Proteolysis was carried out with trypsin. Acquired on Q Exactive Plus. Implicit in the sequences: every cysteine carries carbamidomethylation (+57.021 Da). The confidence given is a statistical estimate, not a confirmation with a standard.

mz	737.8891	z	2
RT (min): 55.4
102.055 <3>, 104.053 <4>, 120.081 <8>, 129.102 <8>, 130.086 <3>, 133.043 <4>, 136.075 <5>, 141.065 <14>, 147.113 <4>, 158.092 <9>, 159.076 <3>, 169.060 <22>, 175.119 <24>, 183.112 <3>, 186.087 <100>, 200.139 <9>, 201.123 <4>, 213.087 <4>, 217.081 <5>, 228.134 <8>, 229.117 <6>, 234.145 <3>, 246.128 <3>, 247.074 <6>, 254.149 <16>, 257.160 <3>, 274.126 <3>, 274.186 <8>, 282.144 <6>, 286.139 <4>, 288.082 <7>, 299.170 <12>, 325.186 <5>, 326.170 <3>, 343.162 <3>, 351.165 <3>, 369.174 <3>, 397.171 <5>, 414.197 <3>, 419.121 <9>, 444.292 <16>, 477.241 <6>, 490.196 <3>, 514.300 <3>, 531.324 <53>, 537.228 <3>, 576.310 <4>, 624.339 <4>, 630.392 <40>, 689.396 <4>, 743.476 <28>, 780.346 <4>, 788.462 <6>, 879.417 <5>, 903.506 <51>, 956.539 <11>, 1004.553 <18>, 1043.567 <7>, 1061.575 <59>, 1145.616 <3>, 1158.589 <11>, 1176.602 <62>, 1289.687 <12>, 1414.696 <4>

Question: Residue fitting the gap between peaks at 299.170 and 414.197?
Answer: A residue mass of 115.027, that of aspartate (D), matches the observed gap of 115.027.

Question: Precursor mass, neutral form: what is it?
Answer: Taking the proton mass 1.00728 off the m/z and then multiplying by 2 gives 1473.764 Da.

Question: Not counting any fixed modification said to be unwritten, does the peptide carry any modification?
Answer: No, none.

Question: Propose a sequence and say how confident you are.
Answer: {"ANLDGTCLVSGLVR": "99%"}

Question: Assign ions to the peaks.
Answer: 133.043 [Imm-C(cam)]; 141.065 [int(GT-H2O)]; 158.092 [a2]; 159.076 [int(GT)]; 169.060 [b2-NH3]; 175.119 [y1]; 186.087 [b2]; 200.139 [int(NL-CO)]; 201.123 [int(LD-CO)]; 228.134 [int(NL)]; 229.117 [int(LD)]; 257.160 [y2-NH3]; 274.186 [y2]; 282.144 [b3-NH3]; 286.139 [int(LDG)]; 299.170 [b3]; 343.162 [int(NLD)]; 397.171 [b4-NH3]; 414.197 [b4]; 444.292 [y4]; 514.300 [y5-NH3]; 531.324 [y5]; 630.392 [y6]; 743.476 [y7]; 903.506 [y8]; 1004.553 [y9]; 1043.567 [y10-H2O]; 1061.575 [y10]; 1158.589 [y11-H2O]; 1176.602 [y11]; 1289.687 [y12]

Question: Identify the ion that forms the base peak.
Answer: m/z 186.087 is due to b2, that is, the first 2 residues (AN), charge 1+.

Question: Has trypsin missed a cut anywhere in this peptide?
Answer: Count: 0.